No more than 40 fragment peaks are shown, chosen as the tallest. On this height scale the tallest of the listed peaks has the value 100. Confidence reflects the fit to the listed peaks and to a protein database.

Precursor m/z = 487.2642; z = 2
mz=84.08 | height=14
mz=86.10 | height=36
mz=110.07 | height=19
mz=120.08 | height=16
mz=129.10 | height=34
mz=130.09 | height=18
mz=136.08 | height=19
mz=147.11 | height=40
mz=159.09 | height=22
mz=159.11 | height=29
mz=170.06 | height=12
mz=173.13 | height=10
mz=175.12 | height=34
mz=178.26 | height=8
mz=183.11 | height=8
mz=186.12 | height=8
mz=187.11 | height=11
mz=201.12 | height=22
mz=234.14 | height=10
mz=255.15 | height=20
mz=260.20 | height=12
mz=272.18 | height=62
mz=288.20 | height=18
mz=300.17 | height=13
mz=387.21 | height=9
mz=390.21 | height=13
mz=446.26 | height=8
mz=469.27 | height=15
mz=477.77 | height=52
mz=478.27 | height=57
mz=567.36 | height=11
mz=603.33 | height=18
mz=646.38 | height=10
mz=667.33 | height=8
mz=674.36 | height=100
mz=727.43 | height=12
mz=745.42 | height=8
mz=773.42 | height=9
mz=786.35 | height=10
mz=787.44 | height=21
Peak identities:
| m/z | ion |
|---|---|
| 674.36 | y7 |
| 272.18 | a2 |
| 86.10 | immonium L/I |
| 175.12 | y1 |
| 159.09 | immonium W |
| 787.44 | y8 |
| 603.33 | y6 |
| 300.17 | b2 |
| 390.21 | y4 |
Top hit: WIANVSGAR, 99%
Monoisotopic mass: 972.5141 Da
Backbone bonds with an ion: 5 of 8
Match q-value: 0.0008
Neutral mass: 972.514 Da
Order not fixed by the main ion series: N4-V5, S6-A8

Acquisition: Conditions of this sample: organism: Saccharomyces cerevisiae. Protease: trypsin. The technique used to fragment the peptides was HCD.